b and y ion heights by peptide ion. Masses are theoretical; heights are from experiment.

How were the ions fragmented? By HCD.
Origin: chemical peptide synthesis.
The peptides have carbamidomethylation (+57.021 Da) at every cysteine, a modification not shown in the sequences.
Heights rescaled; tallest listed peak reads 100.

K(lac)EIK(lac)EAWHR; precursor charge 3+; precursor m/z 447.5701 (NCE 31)
[156.593,12%] [y2++]
[175.119,91%] [y1]
[249.632,8%] [y3++]
[285.151,24%] [y4++]
[312.178,72%] [y2]
[322.187,33%] [b4++]
[330.166,57%] [b2]
[349.672,7%] [y5++]
[386.708,5%] [b5++]
[422.227,6%] [b6++]
[443.250,38%] [b3]
[449.730,36%] [y6++]
[498.257,100%] [y3]
[506.272,50%] [y7++]
[569.294,71%] [y4]
[570.793,24%] [y8++]
[583.796,1%] [b8++]
[643.366,21%] [b4]
[698.337,49%] [y5]
[772.409,7%] [b5]
[843.446,6%] [b6]
[898.453,22%] [y6]

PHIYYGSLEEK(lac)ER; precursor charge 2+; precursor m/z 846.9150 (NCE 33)
[175.119,25%] [y1]
[235.119,100%] [b2]
[304.162,5%] [y2]
[348.203,16%] [b3]
[504.278,4%] [y3]
[511.266,5%] [b4]
[633.320,5%] [y4]
[798.389,2%] [y12++]
[875.447,4%] [y6]
[931.467,11%] [b8]
[962.479,5%] [y7]
[1019.500,21%] [y8]
[1060.510,5%] [b9]
[1182.564,26%] [y9]
[1345.627,55%] [y10]
[1458.711,35%] [y11]

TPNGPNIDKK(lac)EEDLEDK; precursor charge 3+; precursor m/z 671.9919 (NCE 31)
[147.113,63%] [y1]
[199.108,49%] [b2]
[262.140,100%] [y2]
[313.151,13%] [b3]
[370.172,34%] [b4]
[391.182,18%] [y3]
[504.266,29%] [y4]
[569.299,14%] [b10++]
[581.268,7%] [b6]
[603.298,25%] [y9++]
[619.293,19%] [y5]
[633.820,3%] [b11++]
[660.812,14%] [y10++]
[694.352,13%] [b7]
[717.354,11%] [y11++]
[748.336,19%] [y6]
[755.855,10%] [b13++]
[774.375,7%] [y12++]
[809.379,17%] [b8]
[812.397,1%] [b14++]
[822.902,39%] [y13++]
[851.413,82%] [y14++]
[876.918,3%] [b15++]
[877.379,50%] [y7]
[908.434,53%] [y15++]
[934.431,3%] [b16++]
[937.474,8%] [b9]
[956.960,1%] [y16++]
[1077.495,38%] [y8]
[1205.590,5%] [y9]
[1320.617,10%] [y10]
[1547.744,1%] [y12]

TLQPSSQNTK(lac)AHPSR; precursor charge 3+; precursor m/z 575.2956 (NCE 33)
[175.119,14%] [y1]
[215.139,35%] [b2]
[248.635,2%] [y4++]
[262.151,5%] [y2]
[284.154,1%] [y5++]
[343.198,12%] [b3]
[359.204,79%] [y3]
[384.212,2%] [y6++]
[434.735,5%] [y7++]
[491.757,13%] [y8++]
[496.263,35%] [y4]
[555.786,6%] [y9++]
[567.300,26%] [y5]
[579.293,4%] [b10++]
[599.302,19%] [y10++]
[642.818,25%] [y11++]
[683.341,9%] [b12++]
[691.345,100%] [y12++]
[755.374,1%] [y13++]
[767.416,15%] [y6]
[868.464,13%] [y7]
[982.506,21%] [y8]
[1110.565,8%] [y9]
[1197.597,11%] [y10]
[1284.629,10%] [y11]

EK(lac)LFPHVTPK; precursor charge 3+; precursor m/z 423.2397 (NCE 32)
[147.113,65%] [y1]
[244.166,18%] [y2]
[291.174,43%] [y5++]
[330.166,7%] [b2]
[339.700,100%] [y6++]
[345.213,14%] [y3]
[412.719,4%] [b6++]
[413.235,44%] [y7++]
[443.250,8%] [b3]
[444.282,13%] [y4]
[469.777,4%] [y8++]
[569.835,1%] [y9++]
[581.341,11%] [y5]
[678.393,40%] [y6]
[824.430,1%] [b6]
[938.546,2%] [y8]

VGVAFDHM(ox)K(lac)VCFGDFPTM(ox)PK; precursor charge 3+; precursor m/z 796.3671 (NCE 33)
[147.113,100%] [y1]
[157.097,66%] [b2]
[244.166,71%] [y2]
[256.166,35%] [b3]
[327.203,28%] [b4]
[492.249,31%] [y4]
[537.258,24%] [b9++]
[589.298,74%] [b6]
[589.301,74%] [y5]
[726.357,20%] [b7]
[736.370,63%] [y6]
[873.392,20%] [b8]
[908.418,53%] [y8]
[1073.508,66%] [b9]
[1172.577,46%] [b10]

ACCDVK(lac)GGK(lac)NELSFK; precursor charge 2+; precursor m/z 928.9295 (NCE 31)
[147.113,20%] [y1]
[294.181,24%] [y2]
[381.213,32%] [y3]
[494.297,26%] [y4]
[526.275,5%] [y9++]
[617.763,2%] [b10++]
[623.340,13%] [y5]
[737.383,20%] [y6]
[920.360,6%] [b8]
[937.499,6%] [y7]
[994.520,22%] [y8]
[1051.542,100%] [y9]
[1251.658,58%] [y10]
[1350.726,9%] [y11]
[1465.753,17%] [y12]

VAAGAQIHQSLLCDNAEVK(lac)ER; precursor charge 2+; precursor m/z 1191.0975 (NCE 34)
[175.119,100%] [y1]
[304.162,29%] [y2]
[370.208,38%] [b5]
[504.278,29%] [y3]
[603.346,24%] [y4]
[611.351,32%] [b7]
[917.469,39%] [y7]

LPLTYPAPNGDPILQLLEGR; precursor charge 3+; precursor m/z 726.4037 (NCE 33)
[175.119,12%] [y1]
[181.095,1%] [y3++]
[211.144,27%] [b2]
[232.140,26%] [y2]
[294.179,11%] [y5++]
[324.228,10%] [b3]
[361.183,23%] [y3]
[425.276,8%] [b4]
[474.267,43%] [y4]
[519.819,17%] [y9++]
[587.351,49%] [y5]
[588.339,21%] [b5]
[711.391,2%] [y13++]
[715.410,70%] [y6]
[756.429,45%] [b7]
[828.494,100%] [y7]
[941.578,17%] [y8]
[967.525,3%] [b9]
[1024.546,3%] [b10]
[1038.631,67%] [y9]
[1139.573,60%] [b11]
[1153.658,3%] [y10]
[1210.679,4%] [y11]
[1236.626,3%] [b12]
[1324.722,3%] [y12]
[1349.710,12%] [b13]
[1421.775,2%] [y13]

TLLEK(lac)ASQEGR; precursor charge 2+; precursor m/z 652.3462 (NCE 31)
[175.119,42%] [y1]
[215.139,100%] [b2]
[232.140,11%] [y2]
[324.159,1%] [y6++]
[328.223,18%] [b3]
[361.183,8%] [y3]
[408.229,2%] [b7++]
[424.217,5%] [y7++]
[457.266,4%] [b4]
[488.738,1%] [y8++]
[489.242,7%] [y4]
[536.780,1%] [b9++]
[545.280,19%] [y9++]
[576.274,46%] [y5]
[647.311,56%] [y6]
[657.382,3%] [b5]
[728.419,1%] [b6]
[847.427,42%] [y7]
[976.469,60%] [y8]
[1089.553,44%] [y9]
[1129.573,2%] [b10]

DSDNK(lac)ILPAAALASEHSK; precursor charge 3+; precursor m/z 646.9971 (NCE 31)
[147.113,100%] [y1]
[203.066,4%] [b2]
[234.145,3%] [y2]
[294.143,2%] [y5++]
[318.093,5%] [b3]
[329.661,10%] [y6++]
[371.204,17%] [y3]
[421.722,3%] [y8++]
[432.136,4%] [b4]
[457.241,19%] [y9++]
[500.246,2%] [y4]
[513.759,2%] [b9++]
[541.285,19%] [y11++]
[549.277,6%] [b10++]
[584.796,1%] [b11++]
[587.278,21%] [y5]
[597.828,12%] [y12++]
[632.252,6%] [b5]
[658.315,41%] [y6]
[720.372,3%] [b14++]
[745.336,11%] [b6]
[771.400,27%] [y7]
[842.437,18%] [y8]
[853.423,2%] [b16++]
[858.420,20%] [b7]
[896.939,5%] [b17++]
[913.474,6%] [y9]
[955.473,3%] [b8]
[984.511,9%] [y10]
[1026.510,4%] [b9]
[1081.564,34%] [y11]
[1194.648,9%] [y12]

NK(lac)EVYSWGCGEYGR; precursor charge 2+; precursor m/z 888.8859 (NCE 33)
[175.119,11%] [y1]
[232.140,10%] [y2]
[315.166,100%] [b2]
[395.204,14%] [y3]
[399.664,2%] [y7++]
[444.209,79%] [b3]
[524.246,1%] [y4]
[543.277,16%] [b4]
[581.268,9%] [y5]
[706.341,3%] [b5]
[793.373,3%] [b6]
[798.320,9%] [y7]